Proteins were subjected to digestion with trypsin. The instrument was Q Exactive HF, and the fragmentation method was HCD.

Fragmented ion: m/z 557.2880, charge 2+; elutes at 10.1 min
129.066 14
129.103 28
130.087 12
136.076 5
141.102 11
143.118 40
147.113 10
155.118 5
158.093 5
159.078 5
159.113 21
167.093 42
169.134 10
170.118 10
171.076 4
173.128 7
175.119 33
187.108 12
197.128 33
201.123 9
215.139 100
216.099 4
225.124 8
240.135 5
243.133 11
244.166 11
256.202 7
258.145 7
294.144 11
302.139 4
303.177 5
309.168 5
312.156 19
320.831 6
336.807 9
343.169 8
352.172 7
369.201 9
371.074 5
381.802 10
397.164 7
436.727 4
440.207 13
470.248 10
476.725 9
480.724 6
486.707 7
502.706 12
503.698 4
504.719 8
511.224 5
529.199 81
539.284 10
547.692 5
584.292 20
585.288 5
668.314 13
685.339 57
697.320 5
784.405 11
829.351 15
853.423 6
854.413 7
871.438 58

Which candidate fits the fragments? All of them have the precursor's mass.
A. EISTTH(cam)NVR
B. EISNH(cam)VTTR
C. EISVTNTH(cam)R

Candidate C, EISVTNTH(cam)R.

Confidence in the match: very likely, 90%
Annotated peaks:
- a2, 215.139
- y7, 871.438
- y5, 685.339
- y1, 175.119
- int. SV-CO, 159.113
- y4, 584.292
- b3-H2O, 312.156
- y5-NH3, 668.314
- int. SV, 187.108
- y6, 784.405
- b2, 243.133
- y3, 470.248
- y2, 369.201
- int. IS, 201.123
- b2-H2O, 225.124
- y5++, 343.169
- y2-NH3, 352.172
- y7-NH3, 854.413
- int. IS-CO, 173.128
- y7-H2O, 853.423
- int. TNTH(cam), 511.224
- y1-NH3, 158.093
- int. TN, 216.099